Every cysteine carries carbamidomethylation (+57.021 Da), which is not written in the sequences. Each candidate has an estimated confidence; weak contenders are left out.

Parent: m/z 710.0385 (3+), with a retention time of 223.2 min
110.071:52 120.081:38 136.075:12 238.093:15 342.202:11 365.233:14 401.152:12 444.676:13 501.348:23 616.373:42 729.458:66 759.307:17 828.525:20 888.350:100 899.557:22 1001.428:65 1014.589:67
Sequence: [+43.0058]-GHYTEGAELIDAVLDVVRK, 85%
Mods: carbamylation on the N-terminus
Elemental formula: C93H150N26O31
Calculated monoisotopic mass: 2127.0960 Da
Error: -1.1 ppm
Matched intensity: 93%
Residues whose order the peaks leave open: G1-H2, T4-A7, V16-K19
Peak annotations: 888.350 [b(8)] | 1014.589 [y(9)] | 729.458 [y(6)] | 1001.428 [b(9)] | 110.071 [immonium H] | 616.373 [y(5)] | 501.348 [y(4)] | 899.557 [y(8)] | 828.525 [y(7)] | 759.307 [b(7)] | 238.093 [b(2)] | 365.233 [y(6)^2] | 444.676 [b(8)^2] | 401.152 [b(3)] | 136.075 [immonium Y] | 342.202 [LID internal]

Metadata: Digestion protease: trypsin. The spectra were recorded on Q Exactive.